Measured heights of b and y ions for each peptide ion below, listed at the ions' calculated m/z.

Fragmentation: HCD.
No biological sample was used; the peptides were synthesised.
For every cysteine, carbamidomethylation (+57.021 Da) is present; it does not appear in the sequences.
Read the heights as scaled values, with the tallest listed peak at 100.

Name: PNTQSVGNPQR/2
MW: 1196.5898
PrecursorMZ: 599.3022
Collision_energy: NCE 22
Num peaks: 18
175.119 18 y1
212.103 76 b2
313.151 29 b3
400.230 75 y3
441.209 41 b4
493.754 17 y9++
514.273 23 y4
528.241 20 b5
550.776 15 y10++
571.295 100 y5
627.310 29 b6
670.363 24 y6
684.331 11 b7
757.395 72 y7
798.374 25 b8
885.454 34 y8
986.501 68 y9
1100.544 16 y10

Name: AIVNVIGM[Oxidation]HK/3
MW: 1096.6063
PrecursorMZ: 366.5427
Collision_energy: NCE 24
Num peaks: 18
147.113 4 y1
185.128 35 b2
244.618 1 y4++
284.172 12 y2
284.197 3 b3
301.160 5 y5++
350.694 12 y6++
398.240 10 b4
407.716 36 y7++
431.207 4 y3
457.250 80 y8++
488.229 100 y4
497.308 8 b5
513.792 9 y9++
601.313 95 y5
700.381 49 y6
814.424 28 y7
913.492 1 y8

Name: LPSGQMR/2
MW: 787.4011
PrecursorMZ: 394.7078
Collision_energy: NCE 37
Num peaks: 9
175.119 20 y1
211.144 3 b2
246.123 1 y4++
306.159 4 y2
338.166 12 y6++
434.218 2 y3
491.239 29 y4
578.271 100 y5
675.324 25 y6

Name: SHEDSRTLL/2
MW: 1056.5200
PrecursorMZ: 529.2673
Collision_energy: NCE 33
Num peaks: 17
132.102 3 y1
225.098 89 b2
245.186 1 y2
354.141 12 b3
356.654 3 b6++
407.178 8 b7++
463.720 10 b8++
469.168 5 b4
485.751 49 y8++
502.335 2 y4
589.367 45 y5
704.394 36 y6
712.301 1 b6
813.349 2 b7
833.436 100 y7
926.433 1 b8
970.495 1 y8

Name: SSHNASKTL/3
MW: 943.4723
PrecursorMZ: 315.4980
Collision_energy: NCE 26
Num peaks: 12
132.102 43 y1
233.150 46 y2
312.130 29 b3
361.245 25 y3
385.711 34 y7++
426.173 28 b4
429.227 100 y8++
448.277 30 y4
497.210 33 b5
519.314 16 y5
584.242 14 b6
633.357 33 y6

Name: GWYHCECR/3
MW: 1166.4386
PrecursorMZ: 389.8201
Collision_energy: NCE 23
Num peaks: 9
175.119 2 y1
244.108 15 b2
335.150 3 y2
381.145 21 y5++
462.676 100 y6++
464.192 3 y3
555.716 4 y7++
624.223 18 y4
761.282 1 y5